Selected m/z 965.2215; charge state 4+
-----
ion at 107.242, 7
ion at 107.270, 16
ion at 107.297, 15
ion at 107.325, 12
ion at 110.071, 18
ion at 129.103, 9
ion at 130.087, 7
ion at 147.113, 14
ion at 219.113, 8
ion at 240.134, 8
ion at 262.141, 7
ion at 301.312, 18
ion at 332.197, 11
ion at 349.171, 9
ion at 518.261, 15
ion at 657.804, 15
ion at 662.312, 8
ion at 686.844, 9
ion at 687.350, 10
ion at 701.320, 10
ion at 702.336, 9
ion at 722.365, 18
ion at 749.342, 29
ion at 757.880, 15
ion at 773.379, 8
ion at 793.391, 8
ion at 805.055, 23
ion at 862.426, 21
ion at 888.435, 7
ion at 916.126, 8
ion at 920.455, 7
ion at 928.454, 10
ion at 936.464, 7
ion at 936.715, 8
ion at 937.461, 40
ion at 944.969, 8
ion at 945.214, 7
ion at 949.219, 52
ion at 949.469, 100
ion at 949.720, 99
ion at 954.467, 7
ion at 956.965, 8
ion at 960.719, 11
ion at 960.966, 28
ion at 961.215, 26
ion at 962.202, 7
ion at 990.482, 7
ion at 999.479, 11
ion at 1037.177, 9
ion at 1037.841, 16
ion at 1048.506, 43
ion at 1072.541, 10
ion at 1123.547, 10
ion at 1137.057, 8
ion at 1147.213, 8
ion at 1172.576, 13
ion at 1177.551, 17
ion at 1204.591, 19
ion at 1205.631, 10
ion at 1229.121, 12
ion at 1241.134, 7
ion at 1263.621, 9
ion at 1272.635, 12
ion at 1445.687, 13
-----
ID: DLVTRLM[Oxidation]EVEQDQRITAEEAISHEWISGNAASDK
Chance of being right: 90%
Other possibilities: n/a
PTMs: oxidation on M7
Calculated mass: 3856.8538 Da
Error: +0.8 ppm
Intensity explained: 68%
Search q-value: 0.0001
Protein match: CaM kinase-like vesicle-associated protein (Camkv, Q3UHL1)
Residues the ladder does not order: L2-D12, Q13-E18, G28-A31
Ions assigned: {"precursor-64(4+) 13C": 949.469, "precursor-64(4+) 13C2": 949.720, "precursor-64(4+)": 949.219, "y10": 1048.506, "b24(3+)": 937.461, "y8": 749.342, "precursor-17(4+)": 960.966, "precursor-17(4+) 13C": 961.215, "y22(3+)": 805.055, "y9": 862.426, "imm. H": 110.071, "y11": 1177.551, "y12(2+)": 657.804, "y1": 147.113, "b12": 1445.687, "b20(2+)": 1172.576, "b22(2+)": 1272.635, "b21(2+)": 1229.121, "precursor-18(4+)": 960.719, "b25(3+)": 999.479, "b18(2+)": 1072.541, "y13(2+)": 701.320, "y3": 349.171, "b26(3+)": 1037.177, "y1-18": 129.103, "b22-18(2+)": 1263.621, "y15(2+)": 793.391, "y33(4+) 13C": 936.715, "y7": 662.312, "b19(2+)": 1137.057, "y2": 262.141, "y1-17": 130.087, "y33(4+)": 936.464}

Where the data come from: The sample is from Mus musculus. Recorded for this sample: strain: C57BL/10J; extract: SDS lysate, MED FASP LysC and trypsin digest. Digest: trypsin. Spectra from Q Exactive HF, fragmentation method HCD.